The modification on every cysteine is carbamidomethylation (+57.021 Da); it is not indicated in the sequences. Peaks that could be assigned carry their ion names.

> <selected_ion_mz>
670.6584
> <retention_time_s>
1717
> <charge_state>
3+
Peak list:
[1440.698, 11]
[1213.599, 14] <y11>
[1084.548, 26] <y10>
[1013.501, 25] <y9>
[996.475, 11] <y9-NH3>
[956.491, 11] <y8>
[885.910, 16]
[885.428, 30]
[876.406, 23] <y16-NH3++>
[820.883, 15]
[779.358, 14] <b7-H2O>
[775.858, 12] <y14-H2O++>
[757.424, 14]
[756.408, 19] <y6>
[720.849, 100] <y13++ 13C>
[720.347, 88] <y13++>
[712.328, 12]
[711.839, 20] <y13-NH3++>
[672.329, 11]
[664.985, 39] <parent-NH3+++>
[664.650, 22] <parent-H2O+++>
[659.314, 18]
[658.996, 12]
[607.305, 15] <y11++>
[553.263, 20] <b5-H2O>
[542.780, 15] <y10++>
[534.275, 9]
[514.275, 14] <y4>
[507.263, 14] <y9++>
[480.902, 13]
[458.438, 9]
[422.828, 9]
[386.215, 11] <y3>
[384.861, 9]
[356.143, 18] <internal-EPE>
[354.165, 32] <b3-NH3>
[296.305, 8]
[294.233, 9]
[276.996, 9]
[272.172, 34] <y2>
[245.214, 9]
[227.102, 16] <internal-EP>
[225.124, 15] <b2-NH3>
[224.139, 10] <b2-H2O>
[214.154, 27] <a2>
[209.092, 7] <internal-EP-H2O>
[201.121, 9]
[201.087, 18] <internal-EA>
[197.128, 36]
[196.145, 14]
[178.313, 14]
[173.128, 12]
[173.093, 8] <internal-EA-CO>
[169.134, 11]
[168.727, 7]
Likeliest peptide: QLEAEPEEAGAENKQNPR
Certainty: 99%
Bond coverage: 9 of 17
Protein's organism: Zalophus californianus
Neutral mass: 2008.953 Da
Stretches of unproven order: Q1-E5, P6-E7, A11-E12, N13-K14, P17-R18

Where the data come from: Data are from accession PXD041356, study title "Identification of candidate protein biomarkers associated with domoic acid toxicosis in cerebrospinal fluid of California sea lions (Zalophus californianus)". Sample origin: Zalophus californianus. Conditions of this sample: material: cerebrospinal fluid; setting: stranded animals in rehabilitation, collected post-mortem. The sample was digested using trypsin. Tandem mass spectra were obtained on Orbitrap Fusion Lumos.